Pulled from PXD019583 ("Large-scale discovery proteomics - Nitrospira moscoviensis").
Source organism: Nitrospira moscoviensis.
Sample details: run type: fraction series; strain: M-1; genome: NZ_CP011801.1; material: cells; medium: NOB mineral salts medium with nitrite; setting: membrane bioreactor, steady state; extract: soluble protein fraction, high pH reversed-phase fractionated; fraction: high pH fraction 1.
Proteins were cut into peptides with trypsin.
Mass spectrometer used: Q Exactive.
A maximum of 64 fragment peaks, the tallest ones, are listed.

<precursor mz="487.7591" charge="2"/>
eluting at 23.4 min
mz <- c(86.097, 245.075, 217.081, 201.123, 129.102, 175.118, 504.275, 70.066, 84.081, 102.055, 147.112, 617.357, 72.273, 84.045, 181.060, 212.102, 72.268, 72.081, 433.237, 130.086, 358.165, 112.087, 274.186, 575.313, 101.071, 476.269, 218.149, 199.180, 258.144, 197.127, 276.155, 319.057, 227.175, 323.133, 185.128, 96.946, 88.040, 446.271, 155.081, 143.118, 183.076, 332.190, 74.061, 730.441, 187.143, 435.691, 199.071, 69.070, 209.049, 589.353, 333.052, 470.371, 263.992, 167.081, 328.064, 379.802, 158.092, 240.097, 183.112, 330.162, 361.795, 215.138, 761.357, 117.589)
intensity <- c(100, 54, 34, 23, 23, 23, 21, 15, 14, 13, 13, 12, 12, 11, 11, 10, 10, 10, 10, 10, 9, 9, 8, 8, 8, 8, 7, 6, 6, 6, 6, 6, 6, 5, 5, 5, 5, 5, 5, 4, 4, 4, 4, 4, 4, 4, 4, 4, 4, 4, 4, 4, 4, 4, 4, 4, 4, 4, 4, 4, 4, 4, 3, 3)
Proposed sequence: DELLATNAK (confidence 99%)
Modified residues: none
Cleavages seen: 7 of 8
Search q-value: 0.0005
From protein: Malate dehydrogenase (mdh, A0A0K2GHM5)
Residues: 90-98
Taxon: Nitrospira moscoviensis
Residues whose order the peaks leave open: D1-E2
Peak identities: 74.061 -> T immonium, 84.045 -> E-H2O immonium, 84.081 -> K-NH3 immonium, 86.097 -> L/I immonium, 88.040 -> a1, 102.055 -> E immonium, 129.102 -> y1-H2O, 130.086 -> y1-NH3, 147.112 -> y1, 185.128 -> internal-LA, 199.180 -> internal-LL-CO, 201.123 -> y2-NH3, 217.081 -> a2, 218.149 -> y2, 227.175 -> internal-LL, 245.075 -> b2, 330.162 -> a3, 332.190 -> y3, 433.237 -> y4, 504.275 -> y5, 617.357 -> y6, 730.441 -> y7